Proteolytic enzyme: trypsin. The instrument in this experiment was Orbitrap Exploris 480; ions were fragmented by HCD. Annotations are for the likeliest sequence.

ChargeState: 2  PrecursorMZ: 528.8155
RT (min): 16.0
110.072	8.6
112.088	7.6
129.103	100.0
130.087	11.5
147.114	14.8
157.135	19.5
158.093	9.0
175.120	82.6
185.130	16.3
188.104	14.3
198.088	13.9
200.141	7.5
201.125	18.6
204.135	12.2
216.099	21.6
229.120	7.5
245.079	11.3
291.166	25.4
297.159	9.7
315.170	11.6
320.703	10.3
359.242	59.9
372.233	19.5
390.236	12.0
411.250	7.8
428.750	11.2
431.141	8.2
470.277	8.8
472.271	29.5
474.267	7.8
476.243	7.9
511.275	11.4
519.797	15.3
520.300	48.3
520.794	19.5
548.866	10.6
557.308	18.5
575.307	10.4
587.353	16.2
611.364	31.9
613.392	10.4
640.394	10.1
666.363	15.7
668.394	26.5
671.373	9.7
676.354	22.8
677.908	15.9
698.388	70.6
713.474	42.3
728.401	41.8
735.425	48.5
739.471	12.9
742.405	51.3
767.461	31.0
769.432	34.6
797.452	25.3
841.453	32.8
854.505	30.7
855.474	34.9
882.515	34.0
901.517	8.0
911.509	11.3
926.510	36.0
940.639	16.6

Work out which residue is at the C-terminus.
Arginine, symbol R.

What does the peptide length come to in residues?
9 residues long.

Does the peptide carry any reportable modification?
Negative.

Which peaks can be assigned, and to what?
m/z 175.120: y1 +R
m/z 359.242: y3 +AL
m/z 474.267: y4 +D
m/z 587.353: y5 +L
m/z 372.233: y6++ +R
m/z 472.271: y8++ +AE
m/z 185.130: b2 +IA
m/z 470.277: b4 +ER
m/z 698.388: b6 +LD
m/z 769.432: b7 +A
m/z 882.515: b8 +L
m/z 158.093: y1-NH3
m/z 854.505: y7-H2O
m/z 855.474: y7-NH3
m/z 926.510: y8-NH3
m/z 157.135: a2
m/z 520.300: parent-NH3++
m/z 112.088: R-NH3 immonium

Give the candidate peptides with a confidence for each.
#1 IAERLDALR (99%)
Looks chimeric with: NTVMSIVHR, charge 2, m/z 528.79; its peaks: b2 216.099, b3 315.170, y3 411.250, y5 611.364, y6 742.405